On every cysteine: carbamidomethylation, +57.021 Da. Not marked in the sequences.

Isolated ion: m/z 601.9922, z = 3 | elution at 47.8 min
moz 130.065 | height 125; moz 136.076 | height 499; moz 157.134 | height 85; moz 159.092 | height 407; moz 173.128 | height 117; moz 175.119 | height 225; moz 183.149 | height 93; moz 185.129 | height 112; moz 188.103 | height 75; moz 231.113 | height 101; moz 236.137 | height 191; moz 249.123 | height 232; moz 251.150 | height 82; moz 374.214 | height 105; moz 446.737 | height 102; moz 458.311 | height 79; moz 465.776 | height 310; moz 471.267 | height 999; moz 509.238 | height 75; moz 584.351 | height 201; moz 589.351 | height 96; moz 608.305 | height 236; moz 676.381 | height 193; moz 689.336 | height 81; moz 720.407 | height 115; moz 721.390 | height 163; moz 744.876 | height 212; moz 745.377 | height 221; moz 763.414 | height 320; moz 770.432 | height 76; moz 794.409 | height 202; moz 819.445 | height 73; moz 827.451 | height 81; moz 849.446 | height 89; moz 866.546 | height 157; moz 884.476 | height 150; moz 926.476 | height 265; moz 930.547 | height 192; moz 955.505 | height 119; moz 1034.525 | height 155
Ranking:
1) LHEEVLQAGGWLPAAGR: high
Calculated mass: 1802.9428 Da
Error: +6.6 ppm
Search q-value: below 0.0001
Taxon: Frankia alni
Measured neutral mass: 1802.955 Da
Fragment annotation:
moz 130.065 | height 125 | assignment ?; moz 136.076 | height 499 | assignment ?; moz 157.134 | height 85 | assignment ?; moz 159.092 | height 407 | assignment W immonium; moz 173.128 | height 117 | assignment ?; moz 175.119 | height 225 | assignment y_1; moz 183.149 | height 93 | assignment ?; moz 185.129 | height 112 | assignment ?; moz 188.103 | height 75 | assignment ?; moz 231.113 | height 101 | assignment ?; moz 236.137 | height 191 | assignment y_5²⁺; moz 249.123 | height 232 | assignment ?; moz 251.150 | height 82 | assignment b_2; moz 374.214 | height 105 | assignment y_4; moz 446.737 | height 102 | assignment ?; moz 458.311 | height 79 | assignment ?; moz 465.776 | height 310 | assignment ?; moz 471.267 | height 999 | assignment y_5; moz 509.238 | height 75 | assignment b_4; moz 584.351 | height 201 | assignment y_6; moz 589.351 | height 96 | assignment ?; moz 608.305 | height 236 | assignment b_5; moz 676.381 | height 193 | assignment ?; moz 689.336 | height 81 | assignment ?; moz 720.407 | height 115 | assignment ?; moz 721.390 | height 163 | assignment b_6; moz 744.876 | height 212 | assignment ?; moz 745.377 | height 221 | assignment ?; moz 763.414 | height 320 | assignment ?; moz 770.432 | height 76 | assignment y_7; moz 794.409 | height 202 | assignment ?; moz 819.445 | height 73 | assignment ?; moz 827.451 | height 81 | assignment y_8; moz 849.446 | height 89 | assignment b_7; moz 866.546 | height 157 | assignment ?; moz 884.476 | height 150 | assignment y_9; moz 926.476 | height 265 | assignment ?; moz 930.547 | height 192 | assignment ?; moz 955.505 | height 119 | assignment y_10; moz 1034.525 | height 155 | assignment b_10

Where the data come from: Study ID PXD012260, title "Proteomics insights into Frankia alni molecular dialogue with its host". In terms of species, the sample is from Frankia alni ACN14a. Sample conditions: strain: ACN14a. Digestion of the proteins employed trypsin. Data were collected on Q Exactive.